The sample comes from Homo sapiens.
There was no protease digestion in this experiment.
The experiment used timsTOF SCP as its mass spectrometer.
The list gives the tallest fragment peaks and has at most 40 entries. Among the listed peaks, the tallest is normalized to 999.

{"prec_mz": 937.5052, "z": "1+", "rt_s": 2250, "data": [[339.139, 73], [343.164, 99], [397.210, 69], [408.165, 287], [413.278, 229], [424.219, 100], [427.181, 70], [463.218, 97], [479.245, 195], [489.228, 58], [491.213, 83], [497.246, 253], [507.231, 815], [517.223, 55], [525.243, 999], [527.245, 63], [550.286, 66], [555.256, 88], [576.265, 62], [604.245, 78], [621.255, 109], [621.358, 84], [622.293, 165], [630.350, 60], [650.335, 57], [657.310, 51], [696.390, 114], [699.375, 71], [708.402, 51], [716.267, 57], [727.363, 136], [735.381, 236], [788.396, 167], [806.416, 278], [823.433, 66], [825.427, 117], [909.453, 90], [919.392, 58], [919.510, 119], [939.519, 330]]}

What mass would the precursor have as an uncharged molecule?
936.498 Da, obtained as 1 × (m/z − 1.00728).

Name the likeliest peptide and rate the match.
HSNSVPLAL
Certainty: 0.99

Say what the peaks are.
413.278,y4
339.139,b3
525.243,b5
622.293,b6
735.381,b7
806.416,b8
696.390,y7-NH3
408.165,b4-H2O
507.231,b5-H2O
788.396,b8-H2O
497.246,a5
919.510,precursor-H2O

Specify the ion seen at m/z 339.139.
The m/z 339.139 peak is b3, meaning the first 3 residues (HSN), charge 1+.

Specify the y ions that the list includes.
y4.

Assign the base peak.
The peak at m/z 525.243 is b5: the first 5 residues (HSNSV), charge 1+.

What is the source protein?
PAN2-PAN3 deadenylation complex subunit PAN3 (PAN3, Q58A45), residues 82 to 90.